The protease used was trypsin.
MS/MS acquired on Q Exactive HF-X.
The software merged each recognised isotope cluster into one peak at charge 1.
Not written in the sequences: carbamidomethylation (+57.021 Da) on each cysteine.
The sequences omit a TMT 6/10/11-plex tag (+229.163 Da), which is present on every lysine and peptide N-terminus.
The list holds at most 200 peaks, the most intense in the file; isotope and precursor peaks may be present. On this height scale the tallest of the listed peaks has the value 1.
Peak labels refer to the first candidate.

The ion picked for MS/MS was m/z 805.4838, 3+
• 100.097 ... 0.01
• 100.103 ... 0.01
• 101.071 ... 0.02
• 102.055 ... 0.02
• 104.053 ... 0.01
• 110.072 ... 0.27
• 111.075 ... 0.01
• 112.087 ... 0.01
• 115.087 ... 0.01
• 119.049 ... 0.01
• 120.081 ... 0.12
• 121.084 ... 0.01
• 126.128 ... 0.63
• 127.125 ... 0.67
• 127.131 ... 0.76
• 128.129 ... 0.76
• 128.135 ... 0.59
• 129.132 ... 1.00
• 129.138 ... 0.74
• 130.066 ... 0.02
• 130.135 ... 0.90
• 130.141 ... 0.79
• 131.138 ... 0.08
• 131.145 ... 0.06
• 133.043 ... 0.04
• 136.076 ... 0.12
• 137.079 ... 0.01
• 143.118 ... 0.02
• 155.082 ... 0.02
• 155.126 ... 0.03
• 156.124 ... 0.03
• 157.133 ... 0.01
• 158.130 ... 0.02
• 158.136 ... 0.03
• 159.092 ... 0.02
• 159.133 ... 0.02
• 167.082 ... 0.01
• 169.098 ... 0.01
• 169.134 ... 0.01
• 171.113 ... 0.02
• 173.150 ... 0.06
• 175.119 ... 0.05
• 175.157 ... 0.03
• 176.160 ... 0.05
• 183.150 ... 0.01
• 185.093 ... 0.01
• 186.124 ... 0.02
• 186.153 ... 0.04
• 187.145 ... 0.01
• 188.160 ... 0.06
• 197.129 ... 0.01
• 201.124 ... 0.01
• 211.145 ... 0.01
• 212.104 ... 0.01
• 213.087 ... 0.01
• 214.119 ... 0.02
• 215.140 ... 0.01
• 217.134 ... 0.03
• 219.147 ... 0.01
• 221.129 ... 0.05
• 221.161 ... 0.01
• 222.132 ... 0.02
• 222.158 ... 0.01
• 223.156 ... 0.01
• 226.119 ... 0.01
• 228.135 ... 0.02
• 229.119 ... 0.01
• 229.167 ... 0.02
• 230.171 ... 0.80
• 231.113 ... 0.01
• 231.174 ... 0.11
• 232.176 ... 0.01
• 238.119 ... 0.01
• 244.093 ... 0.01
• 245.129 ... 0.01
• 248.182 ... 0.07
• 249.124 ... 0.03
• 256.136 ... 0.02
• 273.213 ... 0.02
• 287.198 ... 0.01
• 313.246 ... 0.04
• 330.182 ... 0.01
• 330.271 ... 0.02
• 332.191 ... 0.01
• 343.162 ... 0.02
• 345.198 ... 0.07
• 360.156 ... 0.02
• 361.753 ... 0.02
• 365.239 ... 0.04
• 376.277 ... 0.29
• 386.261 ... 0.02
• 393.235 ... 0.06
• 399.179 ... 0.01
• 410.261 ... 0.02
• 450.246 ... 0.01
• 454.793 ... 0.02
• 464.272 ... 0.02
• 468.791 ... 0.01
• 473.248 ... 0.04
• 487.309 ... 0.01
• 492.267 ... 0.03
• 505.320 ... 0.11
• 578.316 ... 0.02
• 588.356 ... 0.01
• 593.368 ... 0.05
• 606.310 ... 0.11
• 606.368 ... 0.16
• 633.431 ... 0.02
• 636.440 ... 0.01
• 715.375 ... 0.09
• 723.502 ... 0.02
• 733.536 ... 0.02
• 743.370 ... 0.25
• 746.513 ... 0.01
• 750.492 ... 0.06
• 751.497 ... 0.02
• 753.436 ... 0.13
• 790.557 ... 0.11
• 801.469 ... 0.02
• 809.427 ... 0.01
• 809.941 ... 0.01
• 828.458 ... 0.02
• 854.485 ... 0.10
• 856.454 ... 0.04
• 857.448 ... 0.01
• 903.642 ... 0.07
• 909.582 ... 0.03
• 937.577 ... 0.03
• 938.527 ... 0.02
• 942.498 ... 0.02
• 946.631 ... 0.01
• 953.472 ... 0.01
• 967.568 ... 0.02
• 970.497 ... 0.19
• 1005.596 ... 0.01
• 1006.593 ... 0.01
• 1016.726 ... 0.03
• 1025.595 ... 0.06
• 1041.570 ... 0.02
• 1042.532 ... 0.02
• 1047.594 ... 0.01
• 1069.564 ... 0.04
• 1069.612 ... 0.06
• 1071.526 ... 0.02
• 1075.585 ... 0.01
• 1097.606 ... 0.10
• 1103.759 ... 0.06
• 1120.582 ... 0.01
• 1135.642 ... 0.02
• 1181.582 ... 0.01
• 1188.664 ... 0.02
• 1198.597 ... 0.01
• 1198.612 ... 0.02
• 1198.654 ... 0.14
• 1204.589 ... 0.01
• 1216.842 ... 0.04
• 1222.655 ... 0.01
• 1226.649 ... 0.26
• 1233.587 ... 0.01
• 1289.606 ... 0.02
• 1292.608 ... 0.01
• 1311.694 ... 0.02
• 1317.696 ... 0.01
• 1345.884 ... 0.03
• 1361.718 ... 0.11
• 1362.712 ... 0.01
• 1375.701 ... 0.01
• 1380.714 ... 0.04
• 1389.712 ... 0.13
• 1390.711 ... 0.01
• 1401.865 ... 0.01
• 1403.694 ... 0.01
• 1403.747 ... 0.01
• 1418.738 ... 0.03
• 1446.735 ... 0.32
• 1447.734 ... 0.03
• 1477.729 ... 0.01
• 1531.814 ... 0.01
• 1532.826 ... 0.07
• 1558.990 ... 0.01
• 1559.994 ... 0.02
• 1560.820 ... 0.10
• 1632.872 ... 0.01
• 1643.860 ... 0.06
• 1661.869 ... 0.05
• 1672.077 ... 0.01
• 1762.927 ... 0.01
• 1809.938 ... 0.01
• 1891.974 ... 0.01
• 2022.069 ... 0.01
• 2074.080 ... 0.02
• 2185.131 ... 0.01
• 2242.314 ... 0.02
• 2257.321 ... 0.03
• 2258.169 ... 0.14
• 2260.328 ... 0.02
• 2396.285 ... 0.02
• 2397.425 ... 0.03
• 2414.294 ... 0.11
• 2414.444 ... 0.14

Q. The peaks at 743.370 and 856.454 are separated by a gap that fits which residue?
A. A residue mass of 113.084, that of leucine or isoleucine (L/I), matches the observed gap of 113.084.

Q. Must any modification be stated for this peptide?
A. No, nothing to report.

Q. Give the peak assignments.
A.
y1 +K	376.277
y2 +K	733.536
y3 +G	790.557
y4 +L	903.642
y5 +L	1016.726
y6 +S	1103.759
y7 +L	1216.842
y8 +E	1345.884
y10 +NV	1558.990
y11 +I	1672.077
b1 +D	345.198
b2 +F	492.267
b3 +N	606.310
b4 +H	743.370
b5 +I	856.454
b6 +N	970.497
b7 +V	1069.564
b8 +E	1198.612
b9 +L	1311.694
b6-NH3	953.472
b8-NH3	1181.582
b10-H2O	1380.714
a2	464.272
a3	578.316
a4	715.375
a5	828.458
a6	942.498
a7	1041.570
parent	2414.444
internal-NVE	343.162
internal-FNH	399.179
imm. E	102.055
imm. H	110.072
imm. F	120.081
whole tag	230.171
reporter	126.128
reporter	127.125
reporter	127.131
reporter	128.129
reporter	128.135
reporter	129.132
reporter	129.138
reporter	130.135
reporter	130.141
reporter	131.138
reporter	131.145
imm. H 13C	111.075
imm. F 13C	121.084
whole tag 13C	231.174
whole tag 13C2	232.176
y10 13C	1559.994

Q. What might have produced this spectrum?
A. DFNHINVELSLLGKK
Chance of being right: 0.99

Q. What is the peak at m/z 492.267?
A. Ion b2 is the peak at m/z 492.267: the first 2 residues (DF), charge 1+.

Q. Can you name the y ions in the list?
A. y1, y2, y3, y4, y5, y6, y7, y8, y10 and y11.